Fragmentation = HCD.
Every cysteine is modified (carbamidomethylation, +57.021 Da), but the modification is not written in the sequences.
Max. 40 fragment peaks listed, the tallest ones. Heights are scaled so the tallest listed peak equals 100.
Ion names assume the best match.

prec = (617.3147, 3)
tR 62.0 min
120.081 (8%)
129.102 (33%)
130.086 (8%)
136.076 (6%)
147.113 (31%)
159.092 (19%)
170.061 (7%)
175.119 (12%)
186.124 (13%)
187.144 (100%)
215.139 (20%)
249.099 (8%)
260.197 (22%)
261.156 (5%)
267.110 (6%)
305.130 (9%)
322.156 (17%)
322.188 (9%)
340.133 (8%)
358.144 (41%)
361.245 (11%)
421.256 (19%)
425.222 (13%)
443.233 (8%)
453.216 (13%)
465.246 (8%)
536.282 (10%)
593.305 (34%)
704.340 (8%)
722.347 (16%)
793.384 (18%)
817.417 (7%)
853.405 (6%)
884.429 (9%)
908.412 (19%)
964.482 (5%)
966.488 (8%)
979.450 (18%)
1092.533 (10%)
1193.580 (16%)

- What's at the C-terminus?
  R, that is, arginine.

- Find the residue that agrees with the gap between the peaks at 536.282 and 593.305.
  Peak-to-peak difference 57.023; matches glycine (G), residue mass 57.021.

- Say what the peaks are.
  175.12  y_1
322.19  y_2
421.26  y_3
536.28  y_4
593.31  y_5
722.35  y_6
793.38  y_7
908.41  y_8
979.45  y_9
1092.53  y_10
1193.58  y_11
215.14  b_2
704.34  y_6-H2O
187.14  a_2
186.12  int. GK
120.08  immonium F

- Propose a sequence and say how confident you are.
  TLEQGKTLADAEGDVFR, probability 0.99